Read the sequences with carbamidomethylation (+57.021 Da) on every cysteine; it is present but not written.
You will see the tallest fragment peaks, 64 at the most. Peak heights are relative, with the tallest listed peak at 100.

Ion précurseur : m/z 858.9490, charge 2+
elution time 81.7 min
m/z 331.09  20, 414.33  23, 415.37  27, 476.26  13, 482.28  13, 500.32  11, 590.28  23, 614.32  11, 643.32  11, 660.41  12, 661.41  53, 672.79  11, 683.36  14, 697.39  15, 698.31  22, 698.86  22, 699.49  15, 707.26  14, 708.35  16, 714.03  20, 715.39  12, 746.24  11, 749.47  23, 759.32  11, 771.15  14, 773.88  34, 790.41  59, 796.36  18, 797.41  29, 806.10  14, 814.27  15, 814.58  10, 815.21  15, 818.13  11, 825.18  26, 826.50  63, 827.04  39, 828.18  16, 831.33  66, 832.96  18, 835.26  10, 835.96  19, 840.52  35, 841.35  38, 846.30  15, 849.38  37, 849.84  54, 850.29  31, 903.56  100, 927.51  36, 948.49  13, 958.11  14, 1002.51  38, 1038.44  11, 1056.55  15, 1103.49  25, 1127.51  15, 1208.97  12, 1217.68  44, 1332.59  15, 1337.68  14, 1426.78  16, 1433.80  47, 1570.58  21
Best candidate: VAITDNTVIEANLSEK
Confidence: 99%
Other possibilities: none
Mods: none
Calculated monoisotopic mass: 1715.8941 Da
Mass error: -6.2 ppm
Explained intensity: 48%
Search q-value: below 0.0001
Species: Prymnesium parvum
Precursor neutral mass: 1715.883 Da
Fragment ions: 476.26 y4, 482.28 b5-H2O, 500.32 b5, 590.28 y5, 614.32 b6, 643.32 y6-H2O, 661.41 y6, 697.39 b7-H2O, 698.31 b7-NH3, 715.39 b7, 773.88 y14^2, 790.41 y7, 796.36 b8-H2O, 797.41 b8-NH3, 814.58 b8, 849.84 parent-H2O^2, 903.56 y8, 927.51 b9, 1002.51 y9, 1056.55 b10, 1103.49 y10, 1127.51 b11, 1217.68 y11, 1332.59 y12, 1337.68 b13-NH3, 1433.80 y13

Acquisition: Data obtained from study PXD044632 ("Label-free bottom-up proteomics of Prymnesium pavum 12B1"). Source species: Prymnesium parvum. Peptides were produced with trypsin as the protease. Run on Orbitrap Fusion, fragmented with CID. Fragment tolerance: 0.5 m/z.